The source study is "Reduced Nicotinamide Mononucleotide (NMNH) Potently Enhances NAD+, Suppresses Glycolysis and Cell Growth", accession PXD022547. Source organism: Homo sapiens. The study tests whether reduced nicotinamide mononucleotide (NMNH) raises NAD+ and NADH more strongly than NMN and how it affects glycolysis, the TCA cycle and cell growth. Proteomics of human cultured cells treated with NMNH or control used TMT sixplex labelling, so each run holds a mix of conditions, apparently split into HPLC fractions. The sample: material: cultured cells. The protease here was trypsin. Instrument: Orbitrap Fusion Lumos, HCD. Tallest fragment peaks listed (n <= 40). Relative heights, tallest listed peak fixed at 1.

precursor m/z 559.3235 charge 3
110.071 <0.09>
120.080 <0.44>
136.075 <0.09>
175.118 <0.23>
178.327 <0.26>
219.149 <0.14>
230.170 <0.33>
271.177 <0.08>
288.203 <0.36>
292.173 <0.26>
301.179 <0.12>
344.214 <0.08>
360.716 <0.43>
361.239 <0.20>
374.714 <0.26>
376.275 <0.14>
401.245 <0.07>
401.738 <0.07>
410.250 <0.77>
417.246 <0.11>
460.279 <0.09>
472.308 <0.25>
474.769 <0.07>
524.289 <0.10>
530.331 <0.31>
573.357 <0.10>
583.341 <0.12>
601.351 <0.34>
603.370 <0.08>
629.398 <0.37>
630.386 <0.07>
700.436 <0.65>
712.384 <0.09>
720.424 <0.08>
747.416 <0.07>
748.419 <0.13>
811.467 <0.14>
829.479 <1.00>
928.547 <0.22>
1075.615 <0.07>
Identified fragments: F immonium 120.08, y1 175.12, whole tag 230.17, y2-NH3 271.18, y2 288.20, b4-H2O++ 292.17, b4++ 301.18, b5++ 374.71, y3 417.25, b3 472.31, b8++ 524.29, y4 530.33, a4 573.36, b4-H2O 583.34, b4 601.35, y5 629.40, y6 700.44, a5 720.42, b5 748.42, y7-H2O 811.47, y7 829.48, y8 928.55, y9 1075.62
Rank 1: GGK[TMT6plex]EFVEAVLELR (prob. 0.99)
Modifications: a TMT 6/10/11-plex tag on K3
Chemical formula: C73[13C]4H127N18[15N]O22
Theoretical neutral mass: 1674.9508 Da
Intensity explained: 68%
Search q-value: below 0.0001
Species: Homo sapiens
Neutral mass: 1674.949 Da